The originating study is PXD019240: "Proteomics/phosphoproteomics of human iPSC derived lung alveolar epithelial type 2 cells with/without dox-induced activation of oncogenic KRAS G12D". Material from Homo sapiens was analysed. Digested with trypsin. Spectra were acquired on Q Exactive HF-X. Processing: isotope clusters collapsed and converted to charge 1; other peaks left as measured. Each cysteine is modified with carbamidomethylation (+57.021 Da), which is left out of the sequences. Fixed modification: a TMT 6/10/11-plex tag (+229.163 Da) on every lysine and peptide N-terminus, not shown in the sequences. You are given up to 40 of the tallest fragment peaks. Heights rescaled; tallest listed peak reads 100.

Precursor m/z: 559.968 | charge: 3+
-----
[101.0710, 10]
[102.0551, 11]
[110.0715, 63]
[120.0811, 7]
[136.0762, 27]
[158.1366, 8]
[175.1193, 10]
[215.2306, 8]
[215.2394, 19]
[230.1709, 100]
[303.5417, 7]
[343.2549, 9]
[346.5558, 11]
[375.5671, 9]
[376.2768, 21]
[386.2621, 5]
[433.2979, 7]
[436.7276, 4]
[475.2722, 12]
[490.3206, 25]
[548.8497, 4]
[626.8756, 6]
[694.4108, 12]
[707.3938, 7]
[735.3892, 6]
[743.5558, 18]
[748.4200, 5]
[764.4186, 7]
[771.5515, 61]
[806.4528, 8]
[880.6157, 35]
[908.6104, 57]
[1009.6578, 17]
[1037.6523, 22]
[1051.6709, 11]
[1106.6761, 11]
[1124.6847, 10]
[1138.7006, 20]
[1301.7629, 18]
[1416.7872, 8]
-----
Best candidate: SASPYHGFTIVNR (prob. 90%)
Elemental formula: C73[13C]4H117N20[15N]O21 | Calculated mass: 1676.8837 Da | Intensity explained: 34% | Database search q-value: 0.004 | Protein's organism: Homo sapiens | Neutral mass: 1676.882 Da
Peak identities:
230.1709 → intact tag
110.0715 → H immonium
136.0762 → Y immonium
475.2722 → b3+
175.1193 → y1+
806.4528 → y7+
707.3938 → a5+
120.0811 → F immonium
735.3892 → b5+
436.7276 → b6++